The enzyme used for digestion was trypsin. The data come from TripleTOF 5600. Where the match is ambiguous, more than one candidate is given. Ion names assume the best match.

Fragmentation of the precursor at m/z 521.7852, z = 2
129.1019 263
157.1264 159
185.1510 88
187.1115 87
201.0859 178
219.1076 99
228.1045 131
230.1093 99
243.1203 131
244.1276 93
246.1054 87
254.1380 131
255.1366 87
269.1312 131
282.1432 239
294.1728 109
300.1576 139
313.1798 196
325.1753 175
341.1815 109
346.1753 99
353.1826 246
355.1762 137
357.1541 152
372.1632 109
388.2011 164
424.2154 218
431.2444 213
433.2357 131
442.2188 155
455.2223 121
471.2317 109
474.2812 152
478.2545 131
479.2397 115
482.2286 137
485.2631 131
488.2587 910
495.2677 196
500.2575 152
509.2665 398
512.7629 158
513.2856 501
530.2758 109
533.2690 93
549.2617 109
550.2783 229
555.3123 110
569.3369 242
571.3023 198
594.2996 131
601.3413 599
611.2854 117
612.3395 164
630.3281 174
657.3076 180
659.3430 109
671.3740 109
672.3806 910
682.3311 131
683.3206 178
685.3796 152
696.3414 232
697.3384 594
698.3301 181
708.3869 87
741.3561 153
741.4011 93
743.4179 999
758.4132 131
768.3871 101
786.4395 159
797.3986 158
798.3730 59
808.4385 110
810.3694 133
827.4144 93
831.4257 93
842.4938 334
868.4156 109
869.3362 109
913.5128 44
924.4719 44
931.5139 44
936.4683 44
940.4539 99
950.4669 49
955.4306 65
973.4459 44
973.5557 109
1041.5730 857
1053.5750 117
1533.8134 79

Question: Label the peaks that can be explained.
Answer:
y4 431.24
y5 488.26
y6 601.34
y7 672.38
y8 743.42
y9 842.49
y10 913.51
b2 201.09
b3 300.16
b6 555.31
b7 612.34
y5-NH3 471.23
b3-H2O 282.14
b4-H2O 353.18
b5-H2O 424.22

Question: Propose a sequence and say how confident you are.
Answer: EAVAAIGQAGR, probability 0.99

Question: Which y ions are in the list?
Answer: y4, y5, y6, y7, y8, y9 and y10.

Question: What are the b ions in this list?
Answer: b2, b3, b6 and b7.